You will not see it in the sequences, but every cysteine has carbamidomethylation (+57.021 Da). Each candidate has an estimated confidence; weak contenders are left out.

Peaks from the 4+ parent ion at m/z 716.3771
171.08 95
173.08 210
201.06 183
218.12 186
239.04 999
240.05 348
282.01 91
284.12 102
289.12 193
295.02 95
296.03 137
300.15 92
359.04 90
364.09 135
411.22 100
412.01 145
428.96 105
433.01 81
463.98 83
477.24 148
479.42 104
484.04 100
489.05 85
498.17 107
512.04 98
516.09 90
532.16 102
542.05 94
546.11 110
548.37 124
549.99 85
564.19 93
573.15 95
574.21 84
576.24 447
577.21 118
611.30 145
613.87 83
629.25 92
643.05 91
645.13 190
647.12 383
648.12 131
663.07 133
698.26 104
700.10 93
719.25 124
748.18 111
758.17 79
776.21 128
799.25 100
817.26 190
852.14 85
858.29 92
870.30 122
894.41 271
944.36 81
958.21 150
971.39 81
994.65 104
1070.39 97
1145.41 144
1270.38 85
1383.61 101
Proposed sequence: LSM[Oxidation]ESVLVTVTATMTHGSALVAAGTEAAK
Est. probability: 0.99
Other possibilities: none
Modifications: oxidation on M3
Elemental formula: C121H208N32O43S2
Monoisotopic mass: 2861.4514 Da
Matched intensity: 54%
Backbone bonds with an ion: 15 of 28
Protein match: Uncharacterized protein ORF123 (ORF123, F1D1E6)
Location: 18-46
Residues the ladder does not order: L1-S2, M3-E4, T11-M14, T15-H16, G17-L20, V21-A22, G24-E26, A28-K29
Assigned peaks: 173.08 a2+, 201.06 b2+, 218.12 y2+, 239.04 b4++, 289.12 y3+, 477.24 b4+, 546.11 b5-H2O+, 564.19 b5+, 573.15 y13++, 576.24 y6+, 577.21 y6+ 13C, 629.25 y7-H2O+, 645.13 b6-H2O+, 647.12 y7+, 648.12 y7+ 13C, 663.07 b6+, 776.21 b7+, 799.25 y9-H2O+ or y17-H2O++, 817.26 y9+, 894.41 y19++, 944.36 y20++, 994.65 y21++, 1070.39 y12-H2O+, 1145.41 y13+, 1383.61 y15+

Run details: Species listed for the study: Vibrio cholerae O1 biovar El Tor str. N16961 and Vibrio phage ICP1_2006_E. The peptides come from proteins digested with trypsin. The measurements used Orbitrap Fusion Lumos as the mass spectrometer and HCD for fragmentation. Fragment tolerance: 0.5 m/z.